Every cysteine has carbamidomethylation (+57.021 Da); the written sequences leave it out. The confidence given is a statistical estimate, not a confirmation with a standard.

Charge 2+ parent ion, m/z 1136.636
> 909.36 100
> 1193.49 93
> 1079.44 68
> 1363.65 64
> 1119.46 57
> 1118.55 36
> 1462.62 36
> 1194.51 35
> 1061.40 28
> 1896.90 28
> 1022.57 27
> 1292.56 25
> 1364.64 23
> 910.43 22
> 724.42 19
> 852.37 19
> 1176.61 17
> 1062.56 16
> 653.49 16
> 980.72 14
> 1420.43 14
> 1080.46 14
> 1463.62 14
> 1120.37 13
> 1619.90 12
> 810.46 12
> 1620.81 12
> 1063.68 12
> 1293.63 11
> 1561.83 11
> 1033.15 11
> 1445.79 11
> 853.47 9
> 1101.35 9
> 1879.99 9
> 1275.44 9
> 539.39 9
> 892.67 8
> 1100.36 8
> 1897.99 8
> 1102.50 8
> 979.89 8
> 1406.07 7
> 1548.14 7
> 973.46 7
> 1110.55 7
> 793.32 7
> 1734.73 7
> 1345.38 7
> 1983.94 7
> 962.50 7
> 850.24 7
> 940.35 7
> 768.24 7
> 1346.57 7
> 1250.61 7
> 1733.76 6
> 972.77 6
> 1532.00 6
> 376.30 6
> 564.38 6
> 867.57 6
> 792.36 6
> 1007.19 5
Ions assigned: 909.36 y9, 1193.49 y12, 1079.44 b11, 1363.65 b14, 1119.46 y11-NH3 or b12-NH3, 1118.55 b12-H2O, 1462.62 y15, 1194.51 y12 isotope, 1061.40 b11-H2O, 1896.90 b19, 1022.57 y10, 1292.56 y13, 1364.64 b14 isotope, 910.43 y9 isotope, 724.42 y7, 852.37 y8, 1176.61 y12-NH3, 653.49 y6, 980.72 b10, 1080.46 b11 isotope, 1463.62 y15 isotope, 1619.90 b17, 810.46 b8, 1620.81 b17 isotope, 1293.63 y13 isotope, 1561.83 y16, 1445.79 y15-NH3, 853.47 y8 isotope, 1879.99 b19-NH3, 1275.44 y13-NH3, 539.39 y5, 1897.99 b19 isotope, 793.32 b8-NH3, 1734.73 b18 isotope, 1983.94 b20, 962.50 b10-H2O, 850.24 b9-NH3, 1250.61 b13, 1733.76 b18, 1532.00 b16-NH3, 376.30 y4, 867.57 b9, 792.36 b8-H2O
Sequence: IINIASVVGLVGNIGQANYSAAK
Reliability: confident
Could also be: -
Mods: none; Elemental formula: C101H170N28O31; Bond coverage: 13 of 22; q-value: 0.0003; Neutral mass: 2271.257 Da; Residues whose order the peaks leave open: I1-V7, G12-N13, A21-K23

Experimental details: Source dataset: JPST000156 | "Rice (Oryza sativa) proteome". Organism(s): Oryza sativa. Recorded for this sample: material: undifferentiated cultured cells; extract: tryptic digest. Proteins were cut into peptides with trypsin. The peptides were measured on LTQ Orbitrap. Fragments were measured at unit resolution, so match them within 0.5 m/z.